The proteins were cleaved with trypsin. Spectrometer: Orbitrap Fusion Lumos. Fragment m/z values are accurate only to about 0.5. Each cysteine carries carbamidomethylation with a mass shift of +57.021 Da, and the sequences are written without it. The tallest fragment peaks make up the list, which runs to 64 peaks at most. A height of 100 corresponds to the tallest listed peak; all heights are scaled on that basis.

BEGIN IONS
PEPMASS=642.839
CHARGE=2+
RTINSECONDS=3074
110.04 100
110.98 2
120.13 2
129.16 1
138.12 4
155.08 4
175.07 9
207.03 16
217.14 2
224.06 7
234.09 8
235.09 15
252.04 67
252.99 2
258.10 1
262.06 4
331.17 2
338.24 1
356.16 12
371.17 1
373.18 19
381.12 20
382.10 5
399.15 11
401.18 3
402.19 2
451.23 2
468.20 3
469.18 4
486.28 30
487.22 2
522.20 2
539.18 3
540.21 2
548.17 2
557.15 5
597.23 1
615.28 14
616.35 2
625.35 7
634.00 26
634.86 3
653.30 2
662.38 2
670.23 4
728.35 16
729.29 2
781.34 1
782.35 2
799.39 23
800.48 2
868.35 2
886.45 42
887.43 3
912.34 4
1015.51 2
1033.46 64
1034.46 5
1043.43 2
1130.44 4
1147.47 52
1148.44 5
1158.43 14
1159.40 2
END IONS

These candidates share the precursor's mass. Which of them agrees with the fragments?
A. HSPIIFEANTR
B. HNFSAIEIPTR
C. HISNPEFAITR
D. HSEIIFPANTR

HNFSAIEIPTR, choice B.

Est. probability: 99%
Matched peaks:
| m/z | ion |
|---|---|
| 252.04 | b2+ |
| 1033.46 | y9+ |
| 1147.47 | y10+ |
| 886.45 | y8+ |
| 486.28 | y4+ |
| 634.00 | precursor-H2O++ |
| 799.39 | y7+ |
| 381.12 | b3-H2O+ |
| 373.18 | y3+ |
| 728.35 | y6+ |
| 235.09 | b2-NH3+ |
| 615.28 | y5+ |
| 356.16 | y3-NH3+ |
| 399.15 | b3+ |
| 175.07 | y1+ |
| 234.09 | b2-H2O+ |
| 224.06 | a2+ |
| 1034.46 | y9+ M+1 |
| 1148.44 | y10+ M+1 |
| 557.15 | b5+ |
| 1130.44 | y10-NH3+ |
| 912.34 | b8+ |
| 670.23 | b6+ |
| 539.18 | b5-H2O+ |
| 887.43 | y8+ M+1 |
| 487.22 | y4+ M+1 |
| 1015.51 | y9-H2O+ |
| 800.48 | y7+ M+1 |
| 616.35 | y5+ M+1 |
| 729.29 | y6+ M+1 |
| 371.17 | a3+ |